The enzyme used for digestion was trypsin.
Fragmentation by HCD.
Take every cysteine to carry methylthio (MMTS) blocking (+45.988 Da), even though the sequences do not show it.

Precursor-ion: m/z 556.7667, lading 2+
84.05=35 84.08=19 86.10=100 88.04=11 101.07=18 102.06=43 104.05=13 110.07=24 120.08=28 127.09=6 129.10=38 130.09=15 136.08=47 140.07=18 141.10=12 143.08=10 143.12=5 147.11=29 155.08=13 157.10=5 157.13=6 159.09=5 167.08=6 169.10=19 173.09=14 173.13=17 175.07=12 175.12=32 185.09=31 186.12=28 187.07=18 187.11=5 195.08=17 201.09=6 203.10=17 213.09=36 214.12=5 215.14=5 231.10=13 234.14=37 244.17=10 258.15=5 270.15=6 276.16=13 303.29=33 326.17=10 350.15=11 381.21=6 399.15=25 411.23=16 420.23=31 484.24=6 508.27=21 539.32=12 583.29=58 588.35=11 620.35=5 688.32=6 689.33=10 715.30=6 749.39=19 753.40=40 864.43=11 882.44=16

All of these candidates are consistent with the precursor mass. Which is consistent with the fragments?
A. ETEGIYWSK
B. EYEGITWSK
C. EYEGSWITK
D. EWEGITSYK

A

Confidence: confident
Fragment matches: 84.05 [E-H2O immonium] | 84.08 [K-NH3 immonium] | 86.10 [L/I immonium] | 102.06 [a1+] | 129.10 [y1-H2O+] | 130.09 [y1-NH3+] | 136.08 [Y immonium] | 147.11 [y1+] | 159.09 [W immonium] | 187.07 [int. EG] | 203.10 [a2+] | 213.09 [b2-H2O+] | 231.10 [b2+] | 234.14 [y2+] | 350.15 [int. YW] | 399.15 [b4-H2O+] | 420.23 [y3+] | 583.29 [y4+] | 753.40 [y6+] | 864.43 [y7-H2O+] | 882.44 [y7+]